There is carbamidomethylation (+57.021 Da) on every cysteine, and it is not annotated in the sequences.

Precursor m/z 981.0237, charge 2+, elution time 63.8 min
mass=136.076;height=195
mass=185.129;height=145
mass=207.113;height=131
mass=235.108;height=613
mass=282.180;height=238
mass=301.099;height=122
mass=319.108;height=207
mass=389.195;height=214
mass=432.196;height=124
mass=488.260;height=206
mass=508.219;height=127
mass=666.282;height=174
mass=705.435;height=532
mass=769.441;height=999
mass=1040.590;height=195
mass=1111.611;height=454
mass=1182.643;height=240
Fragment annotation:
mz,ion
769.441,y_7
235.108,b_2
705.435,y_7-CH4SO
1111.611,y_11
1182.643,y_12
282.180,int. ALP
389.195,y_3
319.108,int. CSA
488.260,y_4
1040.590,y_10
136.076,imm Y
666.282,b_6
185.129,int. AI
207.113,a_2
508.219,b_4
Potential peptides: {"YAICSALAASALPALVM(+15.99)SK(+8.01)": 0.99}
Modifications: oxidation on M17 and a heavy SILAC label on K19
Molecular formula: C80[13C]6H145N19[15N]2O26S2
Calculated monoisotopic mass: 1960.0253 Da
Error: +3.8 ppm
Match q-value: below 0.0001
Source protein: Large ribosomal subunit protein uL4 (RPL4, P36578)
Protein positions: 122-140
Measured neutral mass: 1960.033 Da
Residues the ladder does not order: Y1-A2, I3-C4, S5-A6, S10-L12, P13-L15, M17-K19

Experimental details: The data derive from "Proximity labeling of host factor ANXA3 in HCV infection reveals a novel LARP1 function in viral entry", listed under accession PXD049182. The study looks for host proteins near annexin A3 (ANXA3) in hepatitis C virus-infected hepatoma cells, using BioID2 proximity labeling with SILAC quantification. ANXA3-BioID2 or BioID2-only cells, HCV-infected or uninfected, were biotin-labeled. The proteins had been digested by trypsin. Measured on Q Exactive (HCD).